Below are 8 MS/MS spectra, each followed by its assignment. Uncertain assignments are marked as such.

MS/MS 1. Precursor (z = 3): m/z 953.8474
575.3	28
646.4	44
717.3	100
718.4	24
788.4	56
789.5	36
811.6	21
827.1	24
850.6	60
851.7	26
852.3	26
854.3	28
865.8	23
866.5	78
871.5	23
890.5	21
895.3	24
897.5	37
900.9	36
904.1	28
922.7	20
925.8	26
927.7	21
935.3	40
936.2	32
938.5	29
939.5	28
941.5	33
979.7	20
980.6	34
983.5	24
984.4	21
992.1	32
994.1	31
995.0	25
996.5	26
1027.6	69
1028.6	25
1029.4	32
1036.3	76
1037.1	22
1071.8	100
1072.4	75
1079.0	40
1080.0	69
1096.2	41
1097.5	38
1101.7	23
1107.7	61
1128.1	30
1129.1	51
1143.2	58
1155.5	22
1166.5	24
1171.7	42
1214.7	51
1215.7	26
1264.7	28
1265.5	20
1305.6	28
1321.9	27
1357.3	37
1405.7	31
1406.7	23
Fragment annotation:
- 1071.8: b21^2
- 717.3: y7
- 1036.3: b20^2
- 788.4: y8
- 646.4: y6
- 938.5: y19^2
- 575.3: y5
- 983.5: b9
- 718.4: y7+i
- 1101.7: y11
- 979.7: b19^2
Possible peptides:
1. QSANDQLLIIGAGVTLYEALAAADELAK as its M+1 isotope (confidence 40%)
2. QSAN(deam)DQLLIIGAGVTLYEALAAADELAK (confidence 40%)
3. QSANDQ(deam)LLIIGAGVTLYEALAAADELAK (confidence 10%)
The 1 Da shift has two readings: isotope or deamidation.

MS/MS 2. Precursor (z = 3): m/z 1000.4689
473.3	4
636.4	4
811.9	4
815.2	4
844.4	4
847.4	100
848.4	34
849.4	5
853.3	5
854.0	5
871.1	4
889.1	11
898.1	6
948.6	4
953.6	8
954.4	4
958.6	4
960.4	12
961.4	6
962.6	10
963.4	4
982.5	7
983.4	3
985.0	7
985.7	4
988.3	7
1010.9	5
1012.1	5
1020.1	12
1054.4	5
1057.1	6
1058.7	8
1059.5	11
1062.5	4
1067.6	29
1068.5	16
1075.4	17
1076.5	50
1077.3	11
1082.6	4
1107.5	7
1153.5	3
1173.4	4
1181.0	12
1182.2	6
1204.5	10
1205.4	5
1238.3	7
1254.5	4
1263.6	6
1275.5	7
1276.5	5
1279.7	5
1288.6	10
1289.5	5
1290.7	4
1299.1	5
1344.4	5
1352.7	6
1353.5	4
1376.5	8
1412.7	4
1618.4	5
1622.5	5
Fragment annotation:
- 847.4: y7
- 1076.5: b18^2
- 848.4: y7+i
- 1067.6: b18-H2O^2
- 1075.4: y9
- 960.4: y8
- 1020.1: b17^2
- 1181.0: y20^2
- 889.1: b15-H2O^2 or b15-NH3^2
- 962.6: b16^2
- 1204.5: y10
- 1288.6: y22^2
- 953.6: b16-H2O^2
- 1376.5: y12
- 1275.5: y11
- 1107.5: y19^2
- 961.4: y8+i
- 1263.6: b21^2
- 1352.7: y23^2
- 1057.1: y18^2
- 1299.1: b22^2
- 1205.4: y10+i
- 1276.5: y11+i
- 1622.5: b13
- 1412.7: b24^2
- 811.9: b13^2
- 636.4: y5
Possible peptides:
1. FFQTNFTNEHNELTAEDLPNYANIR as its M+1 isotope (confidence 99%)
Molecular formula: C133H192N36O44; Stretches of unproven order: T4-N5, N8-L13, P19-N20, N23-I24

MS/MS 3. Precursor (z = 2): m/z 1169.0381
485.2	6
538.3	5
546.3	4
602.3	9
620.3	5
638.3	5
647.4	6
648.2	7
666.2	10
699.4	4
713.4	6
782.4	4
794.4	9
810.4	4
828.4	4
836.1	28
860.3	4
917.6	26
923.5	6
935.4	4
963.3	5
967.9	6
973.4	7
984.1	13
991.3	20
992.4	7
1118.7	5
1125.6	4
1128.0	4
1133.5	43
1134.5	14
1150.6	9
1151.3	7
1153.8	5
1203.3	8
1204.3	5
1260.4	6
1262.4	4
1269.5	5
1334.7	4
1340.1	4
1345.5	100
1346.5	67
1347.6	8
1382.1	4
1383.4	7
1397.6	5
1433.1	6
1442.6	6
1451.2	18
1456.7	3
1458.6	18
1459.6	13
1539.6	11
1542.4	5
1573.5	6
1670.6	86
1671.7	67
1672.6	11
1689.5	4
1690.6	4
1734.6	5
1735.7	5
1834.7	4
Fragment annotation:
- 1345.5: y12
- 1670.6: y15
- 1671.7: y15+i
- 1346.5: y12+i
- 1133.5: y10
- 836.1: y15^2
- 917.6: y16^2
- 991.3: b8
- 1458.6: y13
- 1134.5: y10+i
- 1459.6: y13+i
- 666.2: b5
- 794.4: y7
- 1203.3: b10
- 648.2: b5-H2O
- 992.4: b8+i
- 973.4: b8-H2O
- 923.5: y8
- 647.4: y6
- 963.3: a8
- 1542.4: b13
- 1204.3: b10+i
- 546.3: y5
- 1690.6: b14+i
- 1689.5: b14
- 860.3: b7-H2O
Possible peptides:
1. EEEDYPDLPDPLEFTTGLQK as its M+1 isotope (confidence 99%)
Molecular formula: C104H154N22O39; Stretches of unproven order: E1-D4, P6-D7, P9-D10, P11-L12, T16-K20

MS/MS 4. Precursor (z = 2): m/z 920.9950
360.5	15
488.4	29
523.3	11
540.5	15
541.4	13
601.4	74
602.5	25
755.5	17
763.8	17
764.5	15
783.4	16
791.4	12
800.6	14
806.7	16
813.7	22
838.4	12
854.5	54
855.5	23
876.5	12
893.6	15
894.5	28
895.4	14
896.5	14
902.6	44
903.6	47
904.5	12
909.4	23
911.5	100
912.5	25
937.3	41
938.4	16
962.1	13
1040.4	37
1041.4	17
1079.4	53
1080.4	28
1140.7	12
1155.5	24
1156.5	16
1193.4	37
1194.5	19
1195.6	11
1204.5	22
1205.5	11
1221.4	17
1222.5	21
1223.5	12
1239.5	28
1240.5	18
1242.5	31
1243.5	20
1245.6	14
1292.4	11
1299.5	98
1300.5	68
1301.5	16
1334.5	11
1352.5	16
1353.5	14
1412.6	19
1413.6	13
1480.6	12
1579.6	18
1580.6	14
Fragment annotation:
- 1299.5: y13
- 601.4: y5
- 1300.5: y13+i
- 854.5: y8
- 1040.4: y10
- 1242.5: y12
- 1239.5: b13
- 602.5: y5+i
- 1155.5: y11
- 855.5: y8+i
- 1222.5: b13-NH3
- 1243.5: y12+i
- 1412.6: y14
- 1240.5: b13+i
- 1579.6: b16
- 763.8: y15^2
- 1041.4: y10+i
- 1221.4: b13-H2O
- 1352.5: b14
- 1156.5: y11+i
- 1353.5: b14+i
- 1580.6: b16+i
- 1413.6: y14+i
- 1480.6: b15
- 1223.5: b13-NH3+i
- 523.3: b5-H2O
- 1334.5: b14-H2O
Possible peptides:
1. LTVNLGSDEGPGVLQVNK as its M+1 isotope (confidence 99%)
Molecular formula: C79H134N22O28; Stretches of unproven order: L1-V3, E9-G10, P11-V13, N17-K18

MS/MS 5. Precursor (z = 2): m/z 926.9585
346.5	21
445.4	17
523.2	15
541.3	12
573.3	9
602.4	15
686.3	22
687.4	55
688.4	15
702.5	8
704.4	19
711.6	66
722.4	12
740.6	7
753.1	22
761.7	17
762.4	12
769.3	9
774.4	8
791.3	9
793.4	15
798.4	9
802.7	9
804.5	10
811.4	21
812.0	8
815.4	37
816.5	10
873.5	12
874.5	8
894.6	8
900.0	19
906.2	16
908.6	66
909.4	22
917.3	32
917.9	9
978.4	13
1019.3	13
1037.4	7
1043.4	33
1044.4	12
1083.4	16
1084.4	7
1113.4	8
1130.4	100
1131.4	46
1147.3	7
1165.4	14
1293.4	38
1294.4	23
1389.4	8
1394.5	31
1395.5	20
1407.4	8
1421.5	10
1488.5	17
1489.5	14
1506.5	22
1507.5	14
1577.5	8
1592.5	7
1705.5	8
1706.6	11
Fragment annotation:
- 1130.4: y10
- 687.4: y6
- 1131.4: y10+i
- 1293.4: y11
- 815.4: y7
- 1043.4: y9
- 917.3: precursor-H2O^2
- 1394.5: y12
- 1294.4: y11+i
- 1506.5: b13
- 811.4: y14^2
- 1395.5: y12+i
- 1488.5: b13-H2O
- 761.7: y13^2
- 906.2: b8-H2O
- 688.4: y6+i
- 1489.5: b13-H2O+i
- 1165.4: b10
- 1507.5: b13+i
- 1019.3: b9-H2O
- 541.3: b5-H2O
- 1044.4: y9+i
- 722.4: b6
- 816.5: y7+i
- 798.4: y7-NH3
- 791.3: b7-H2O
- 573.3: y5
- 1407.4: b12
- 1389.4: b12-H2O
- 1705.5: b15
- 1113.4: y10-NH3
- 1577.5: b14
- 1037.4: b9
- 1147.3: b10-H2O
Possible peptides:
1. ETVQTYSDLQNQVAQK as its M+1 isotope (confidence 99%)
Molecular formula: C78H126N22O30; Stretches of unproven order: E1-T2, D8-L9

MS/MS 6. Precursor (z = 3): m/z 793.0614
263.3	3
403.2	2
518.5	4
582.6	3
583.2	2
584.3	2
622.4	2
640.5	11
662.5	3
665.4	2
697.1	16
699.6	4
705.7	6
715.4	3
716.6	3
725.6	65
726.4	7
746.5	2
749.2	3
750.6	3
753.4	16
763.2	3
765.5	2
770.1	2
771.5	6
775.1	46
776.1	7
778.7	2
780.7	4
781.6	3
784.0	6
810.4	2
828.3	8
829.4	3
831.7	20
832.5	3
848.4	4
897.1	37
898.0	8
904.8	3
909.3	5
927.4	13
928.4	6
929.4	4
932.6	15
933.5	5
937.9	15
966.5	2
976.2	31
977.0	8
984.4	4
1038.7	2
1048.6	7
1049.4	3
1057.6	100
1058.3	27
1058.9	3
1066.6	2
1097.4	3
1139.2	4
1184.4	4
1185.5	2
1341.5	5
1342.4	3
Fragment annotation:
- 1057.6: y19^2
- 725.6: y13^2
- 775.1: y14^2
- 897.1: y16^2
- 976.2: y18^2 or b18^2
- 831.7: y15^2
- 697.1: y12^2 or b6-H2O
- 932.6: y17^2
- 927.4: b8 or b17^2
- 640.5: y11^2
- 828.3: b7
- 909.3: b8-H2O
- 1341.5: b12
- 1139.2: y20^2
- 984.4: b9
- 829.4: b7+i
- 1097.4: b10
- 1342.4: b12+i
- 715.4: b6
- 582.6: y10^2
- 966.5: b9-H2O
- 584.3: b5
Possible peptides:
1. VYYSAMLVGLDEPSVQTPNHR as its M+1 isotope (confidence 98%)
Molecular formula: C105H162N28O33S; Stretches of unproven order: Y3-S4, P13-R21

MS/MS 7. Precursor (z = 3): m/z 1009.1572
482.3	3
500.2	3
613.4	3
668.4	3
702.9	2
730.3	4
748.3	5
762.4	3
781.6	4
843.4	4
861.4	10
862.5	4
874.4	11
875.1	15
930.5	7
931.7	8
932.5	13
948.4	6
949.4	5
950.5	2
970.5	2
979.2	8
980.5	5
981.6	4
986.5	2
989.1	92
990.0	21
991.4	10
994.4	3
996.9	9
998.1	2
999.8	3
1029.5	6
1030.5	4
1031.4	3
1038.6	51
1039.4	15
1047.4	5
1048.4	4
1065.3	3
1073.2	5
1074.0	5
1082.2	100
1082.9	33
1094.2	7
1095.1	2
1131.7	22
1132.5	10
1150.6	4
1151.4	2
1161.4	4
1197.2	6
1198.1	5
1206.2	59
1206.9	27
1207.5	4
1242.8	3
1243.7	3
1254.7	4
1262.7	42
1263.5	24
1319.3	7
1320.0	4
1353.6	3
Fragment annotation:
- 1082.2: y20^2
- 989.1: y18^2
- 1206.2: y22^2
- 1038.6: y19^2
- 1262.7: y23^2
- 1131.7: y21^2
- 874.4: y16^2
- 861.4: b8
- 1319.3: y24^2
- 948.4: b9
- 1047.4: b10
- 862.5: b8+i
- 1161.4: b11
- 843.4: b8-H2O
- 1048.4: b10+i
- 500.2: b5
- 762.4: b7
- 482.3: b5-H2O
- 613.4: b6
Possible peptides:
1. GISEIIC(mmts)VSVNDPFVMGAWGKDQNVNGK as its M+2 isotope (confidence 90%)
Molecular formula: C131H207N35O41S3; Stretches of unproven order: G1-E4, P13-K28

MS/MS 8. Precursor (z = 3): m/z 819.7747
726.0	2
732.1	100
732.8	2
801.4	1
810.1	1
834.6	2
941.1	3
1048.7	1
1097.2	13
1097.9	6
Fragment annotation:
- 732.1: y21^3
- 1097.2: y21^2
- 941.1: y18^2
- 834.6: y15^2
Possible peptides:
1. YVPSQGGVGVENAQLKPQPPVYK as its M+2 isotope (confidence 60%)

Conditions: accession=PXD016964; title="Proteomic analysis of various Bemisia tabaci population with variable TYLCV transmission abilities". This one is from Bemisia tabaci. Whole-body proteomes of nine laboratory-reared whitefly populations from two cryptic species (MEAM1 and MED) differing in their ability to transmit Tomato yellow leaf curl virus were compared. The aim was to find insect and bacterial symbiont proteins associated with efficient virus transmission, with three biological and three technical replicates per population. Sample details: material: whole adult insects; medium: cotton seedlings. Peptides were generated by digestion with trypsin. Acquisition instrument: LTQ Orbitrap Velos. Fragment masses are of low resolution, good to about 0.5 m/z.